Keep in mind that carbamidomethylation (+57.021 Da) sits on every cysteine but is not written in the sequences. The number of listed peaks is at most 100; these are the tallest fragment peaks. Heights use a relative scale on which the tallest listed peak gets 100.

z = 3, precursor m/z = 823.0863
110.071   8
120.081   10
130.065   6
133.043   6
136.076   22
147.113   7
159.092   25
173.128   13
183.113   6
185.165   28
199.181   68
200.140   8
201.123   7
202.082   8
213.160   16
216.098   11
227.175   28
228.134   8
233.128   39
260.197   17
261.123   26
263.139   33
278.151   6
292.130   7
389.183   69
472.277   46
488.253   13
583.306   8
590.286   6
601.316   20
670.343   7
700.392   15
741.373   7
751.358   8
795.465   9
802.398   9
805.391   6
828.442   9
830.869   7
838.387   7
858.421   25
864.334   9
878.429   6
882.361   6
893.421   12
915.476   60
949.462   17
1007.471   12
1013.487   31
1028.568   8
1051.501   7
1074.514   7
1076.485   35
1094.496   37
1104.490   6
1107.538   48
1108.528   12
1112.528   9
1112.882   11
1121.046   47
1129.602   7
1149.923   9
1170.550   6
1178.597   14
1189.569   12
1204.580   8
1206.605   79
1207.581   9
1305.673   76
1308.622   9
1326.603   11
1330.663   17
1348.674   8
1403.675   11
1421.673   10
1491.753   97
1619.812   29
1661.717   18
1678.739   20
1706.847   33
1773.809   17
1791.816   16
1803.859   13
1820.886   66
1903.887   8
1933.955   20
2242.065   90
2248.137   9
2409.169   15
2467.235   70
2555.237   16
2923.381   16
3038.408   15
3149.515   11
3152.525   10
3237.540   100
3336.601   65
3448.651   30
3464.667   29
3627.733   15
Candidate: LLSEIEEHLNCTISQVEPDIK
Match confidence: confident
Modified residues: only the fixed ones
Elemental formula: C106H175N27O38S
Precursor error: +2.4 ppm
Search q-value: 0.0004
Precursor neutral mass: 2466.237 Da
Stretches of unproven order: S3-L9, P18-D19
Fragment assignments:
147.113  y1
260.197  y2
472.277  y4
601.316  y5
700.392  y6
828.442  y7
915.476  y8
1028.568  y9
1129.602  y10
1403.675  y12
1121.046  y19^2
227.175  b2
1178.597  b10
583.306  y5-18
1112.528  y19-17^2
1421.673  b12-18
199.181  a2
2467.235  prec
110.071  imm(H)
133.043  imm(C(cam))

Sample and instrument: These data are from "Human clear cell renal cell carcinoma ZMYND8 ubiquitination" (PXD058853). Taxon: Homo sapiens. Conditions of this sample: strain: HEK293T; material: cell lysate immunoprecipitate; genotype: overexpression of tagged ZMYND8, ubiquitin and SPOP. The sample was digested using trypsin. The instrument in this experiment was LTQ Orbitrap Elite. Fragment m/z values are singly charged equivalents where a charge could be assigned, and as recorded otherwise.